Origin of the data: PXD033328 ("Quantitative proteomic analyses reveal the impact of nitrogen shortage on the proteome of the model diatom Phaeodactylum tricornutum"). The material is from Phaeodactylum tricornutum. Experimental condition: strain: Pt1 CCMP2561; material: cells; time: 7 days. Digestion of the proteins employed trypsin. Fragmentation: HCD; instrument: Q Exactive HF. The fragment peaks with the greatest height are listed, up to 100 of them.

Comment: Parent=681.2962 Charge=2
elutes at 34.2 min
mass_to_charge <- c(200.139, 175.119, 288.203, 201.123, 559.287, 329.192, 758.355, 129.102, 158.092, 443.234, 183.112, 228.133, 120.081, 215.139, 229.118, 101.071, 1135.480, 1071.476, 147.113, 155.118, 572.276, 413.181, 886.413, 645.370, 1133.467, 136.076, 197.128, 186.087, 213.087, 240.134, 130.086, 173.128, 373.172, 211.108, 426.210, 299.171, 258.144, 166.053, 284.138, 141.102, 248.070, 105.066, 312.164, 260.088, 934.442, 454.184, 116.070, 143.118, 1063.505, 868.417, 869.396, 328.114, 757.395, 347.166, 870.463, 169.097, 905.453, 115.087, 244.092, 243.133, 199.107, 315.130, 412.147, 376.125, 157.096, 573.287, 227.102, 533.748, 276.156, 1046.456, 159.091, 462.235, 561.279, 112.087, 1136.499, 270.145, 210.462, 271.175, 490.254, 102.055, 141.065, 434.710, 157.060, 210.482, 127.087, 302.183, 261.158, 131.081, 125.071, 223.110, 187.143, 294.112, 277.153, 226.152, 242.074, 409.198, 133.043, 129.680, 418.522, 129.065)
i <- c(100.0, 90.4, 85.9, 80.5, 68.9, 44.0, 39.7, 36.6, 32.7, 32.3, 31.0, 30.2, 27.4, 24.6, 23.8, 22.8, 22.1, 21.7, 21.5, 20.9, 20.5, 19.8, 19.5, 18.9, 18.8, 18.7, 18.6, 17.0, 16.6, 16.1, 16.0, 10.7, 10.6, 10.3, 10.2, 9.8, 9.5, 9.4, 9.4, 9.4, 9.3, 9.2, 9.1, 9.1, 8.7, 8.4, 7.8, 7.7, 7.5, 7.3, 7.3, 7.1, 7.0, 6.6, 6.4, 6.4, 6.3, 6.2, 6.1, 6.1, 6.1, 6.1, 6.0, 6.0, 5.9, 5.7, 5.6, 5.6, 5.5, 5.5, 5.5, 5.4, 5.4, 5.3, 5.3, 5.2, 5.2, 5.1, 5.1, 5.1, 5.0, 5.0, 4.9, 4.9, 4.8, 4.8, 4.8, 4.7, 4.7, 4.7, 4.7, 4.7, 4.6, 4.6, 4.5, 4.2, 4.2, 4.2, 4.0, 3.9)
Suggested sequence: DISC[Carbamidomethyl]QWENPGR [99%]
Mods: carbamidomethylation on C4 | Molecular formula: C56H84N18O20S | Calculated mass: 1360.5830 Da | Error: -3.8 ppm | Intensity explained: 33% | Taxon: Phaeodactylum tricornutum
Ion assignments:
Imm-Q 101.071
Imm-E 102.055
Imm-R-17 112.087
Imm-C(cam) 133.043
y_1-17 158.092
Imm-W 159.091
y_1 175.119
a_2 201.123
b_2-18 211.108
b_2 229.118
y_3-17 312.164
y_3 329.192
internal SC[Carbamidomethyl]Q 376.125
y_4-17 426.210
y_7-18^2 434.710
y_4 443.234
y_5 572.276
y_6 758.355
y_7-17 869.396
y_7 886.413
y_9 1133.467